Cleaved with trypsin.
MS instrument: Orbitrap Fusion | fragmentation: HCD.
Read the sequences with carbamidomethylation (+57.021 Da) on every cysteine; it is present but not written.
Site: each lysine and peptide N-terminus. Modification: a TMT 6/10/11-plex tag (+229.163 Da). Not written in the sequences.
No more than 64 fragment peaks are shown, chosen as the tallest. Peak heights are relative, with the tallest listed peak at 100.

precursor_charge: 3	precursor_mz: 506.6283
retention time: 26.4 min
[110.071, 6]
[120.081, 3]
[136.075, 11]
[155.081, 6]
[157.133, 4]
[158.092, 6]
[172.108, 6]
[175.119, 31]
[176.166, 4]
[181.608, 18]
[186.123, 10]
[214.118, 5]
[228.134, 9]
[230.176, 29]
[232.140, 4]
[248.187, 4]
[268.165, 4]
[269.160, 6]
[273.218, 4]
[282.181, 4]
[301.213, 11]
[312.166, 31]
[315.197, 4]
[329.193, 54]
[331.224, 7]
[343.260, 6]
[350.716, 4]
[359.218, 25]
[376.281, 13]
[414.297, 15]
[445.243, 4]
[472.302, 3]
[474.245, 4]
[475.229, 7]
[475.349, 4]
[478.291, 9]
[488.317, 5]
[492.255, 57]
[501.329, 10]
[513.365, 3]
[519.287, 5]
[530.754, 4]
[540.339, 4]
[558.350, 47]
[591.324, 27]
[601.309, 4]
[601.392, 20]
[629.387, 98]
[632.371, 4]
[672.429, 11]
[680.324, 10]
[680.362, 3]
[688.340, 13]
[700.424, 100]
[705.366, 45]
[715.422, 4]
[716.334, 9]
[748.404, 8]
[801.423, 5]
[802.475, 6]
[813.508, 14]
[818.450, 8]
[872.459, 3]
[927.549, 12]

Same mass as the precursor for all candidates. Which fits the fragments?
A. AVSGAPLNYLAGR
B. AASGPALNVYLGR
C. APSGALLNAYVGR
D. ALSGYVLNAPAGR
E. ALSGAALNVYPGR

Answer: E

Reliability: 0.99
Annotation: b6 700.424 | b5 629.387 | y4 492.255 | y3 329.193 | b4 558.350 | y6 705.366 | y3-NH3 312.166 | y1 175.119 | y5 591.324 | b2 414.297 | b7 813.508 | y6-NH3 688.340 | b8 927.549 | imm Y 136.075 | b1 301.213 | a6 672.429 | int. NV-CO 186.123 | b3 501.329 | int. LN 228.134 | y7 818.450 | y4-NH3 475.229 | int. PG 155.081 | y1-NH3 158.092 | y7-NH3 801.423 | int. NV 214.118 | y2 232.140 | b4-H2O 540.339 | y8 2+ 445.243 | y4-H2O 474.245 | y8-NH3 872.459